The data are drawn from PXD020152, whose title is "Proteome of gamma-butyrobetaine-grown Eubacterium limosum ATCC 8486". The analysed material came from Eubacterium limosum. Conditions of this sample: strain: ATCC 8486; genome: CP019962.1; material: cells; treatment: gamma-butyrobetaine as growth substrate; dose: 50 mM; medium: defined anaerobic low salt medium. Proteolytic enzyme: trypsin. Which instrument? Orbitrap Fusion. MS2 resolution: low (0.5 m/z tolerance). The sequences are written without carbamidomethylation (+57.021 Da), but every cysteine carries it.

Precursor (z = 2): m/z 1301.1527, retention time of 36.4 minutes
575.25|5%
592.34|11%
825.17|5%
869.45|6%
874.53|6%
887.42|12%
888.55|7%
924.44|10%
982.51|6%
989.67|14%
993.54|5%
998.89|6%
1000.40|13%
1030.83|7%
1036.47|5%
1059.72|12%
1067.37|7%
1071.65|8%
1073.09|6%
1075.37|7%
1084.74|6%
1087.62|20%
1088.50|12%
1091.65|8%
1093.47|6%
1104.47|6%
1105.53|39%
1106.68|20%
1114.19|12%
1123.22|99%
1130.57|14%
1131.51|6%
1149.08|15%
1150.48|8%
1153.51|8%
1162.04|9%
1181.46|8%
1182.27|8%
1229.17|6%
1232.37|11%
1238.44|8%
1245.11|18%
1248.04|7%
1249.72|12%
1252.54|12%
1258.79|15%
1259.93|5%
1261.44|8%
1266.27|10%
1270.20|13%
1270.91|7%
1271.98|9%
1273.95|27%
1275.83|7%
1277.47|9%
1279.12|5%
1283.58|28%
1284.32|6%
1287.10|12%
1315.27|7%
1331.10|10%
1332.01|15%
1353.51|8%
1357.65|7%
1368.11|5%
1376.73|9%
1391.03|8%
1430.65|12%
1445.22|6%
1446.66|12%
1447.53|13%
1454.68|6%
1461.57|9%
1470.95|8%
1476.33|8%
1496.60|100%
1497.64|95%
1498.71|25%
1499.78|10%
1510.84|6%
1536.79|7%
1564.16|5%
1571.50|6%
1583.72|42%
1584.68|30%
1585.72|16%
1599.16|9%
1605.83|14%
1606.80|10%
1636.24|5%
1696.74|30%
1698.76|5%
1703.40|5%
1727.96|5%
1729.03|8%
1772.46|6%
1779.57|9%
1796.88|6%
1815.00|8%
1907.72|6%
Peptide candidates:
  ELVYSVDVLSPPEAIDSPDALDTR (prob. 90%)
Modified residues: none; Elemental formula: C114H181N27O42; Precursor error: +2.0 ppm; Explained intensity: 36%; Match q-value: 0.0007; Source protein: Extradiol ring-cleavage dioxygenase (B2M23_16975, A0AAC9W4N4); Residues: 383-406; Species: Eubacterium limosum; Measured neutral mass: 2600.291 Da; Residues whose order the peaks leave open: E1-V3, Y4-S5, V6-V8, P11-D16, P18-D19, A20-R24
Peak identities: 575.25 -> y5, 592.34 -> b5, 874.53 -> y8, 887.42 -> b8-H2O, 888.55 -> b8-H2O iso1, 1000.40 -> b9-H2O, 1087.62 -> b10-H2O, 1088.50 -> b10-H2O iso1, 1105.53 -> b10, 1106.68 -> b10 iso1, 1130.57 -> y21 2+, 1496.60 -> y14, 1497.64 -> y14 iso1, 1583.72 -> y15, 1584.68 -> y15 iso1, 1696.74 -> y16, 1727.96 -> b16, 1796.88 -> b17-H2O, 1815.00 -> b17